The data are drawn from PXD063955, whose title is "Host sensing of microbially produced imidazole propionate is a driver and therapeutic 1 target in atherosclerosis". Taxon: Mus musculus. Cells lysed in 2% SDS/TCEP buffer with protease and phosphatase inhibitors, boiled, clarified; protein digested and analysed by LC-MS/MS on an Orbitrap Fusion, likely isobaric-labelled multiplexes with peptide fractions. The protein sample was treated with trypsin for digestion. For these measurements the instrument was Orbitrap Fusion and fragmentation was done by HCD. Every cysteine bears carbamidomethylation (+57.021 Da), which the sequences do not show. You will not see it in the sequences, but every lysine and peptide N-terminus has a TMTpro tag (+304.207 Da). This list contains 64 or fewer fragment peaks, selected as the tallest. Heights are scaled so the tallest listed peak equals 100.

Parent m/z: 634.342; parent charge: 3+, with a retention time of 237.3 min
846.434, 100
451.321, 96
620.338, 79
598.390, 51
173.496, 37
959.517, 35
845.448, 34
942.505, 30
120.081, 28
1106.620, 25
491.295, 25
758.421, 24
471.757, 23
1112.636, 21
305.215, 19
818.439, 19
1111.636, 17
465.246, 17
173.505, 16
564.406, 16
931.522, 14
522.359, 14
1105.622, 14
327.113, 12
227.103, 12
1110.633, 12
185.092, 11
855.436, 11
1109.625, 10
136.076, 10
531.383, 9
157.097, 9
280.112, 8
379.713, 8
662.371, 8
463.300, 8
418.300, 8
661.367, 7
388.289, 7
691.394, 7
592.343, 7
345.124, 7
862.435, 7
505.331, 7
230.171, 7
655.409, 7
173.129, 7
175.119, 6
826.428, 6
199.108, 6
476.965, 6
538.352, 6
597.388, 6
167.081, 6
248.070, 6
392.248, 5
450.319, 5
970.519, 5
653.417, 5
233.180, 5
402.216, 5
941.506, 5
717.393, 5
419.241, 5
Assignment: WEPELPSCFK, very strong, 99%
Modifications: only the fixed ones
Chemical formula: C76[13C]14H135N15[15N]4O23S
Monoisotopic mass: 1900.0050 Da
Share of listed intensity explained: 65%
Cleavages seen: 9 of 9
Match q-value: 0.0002
Taxon: Mus musculus
Residues the ladder does not order: none
Explained peaks:
- immonium F, 120.081
- int PS-28, 157.097
- int PS-18, 167.081
- int PS, 185.092
- int EP-28, 199.108
- int EP, 227.103
- int SC, 248.070
- intact tag, 305.215
- int PSC-18, 327.113
- int PSC, 345.124
- y3^2, 379.713
- y1, 451.321
- a1, 463.300
- y5^2, 471.757
- b1, 491.295
- a2, 592.343
- y2, 598.390
- b2, 620.338
- b3, 717.393
- y3, 758.421
- a4, 818.439
- y4, 845.448
- b4, 846.434
- a5, 931.522
- b5-18, 941.506
- y5, 942.505
- b5, 959.517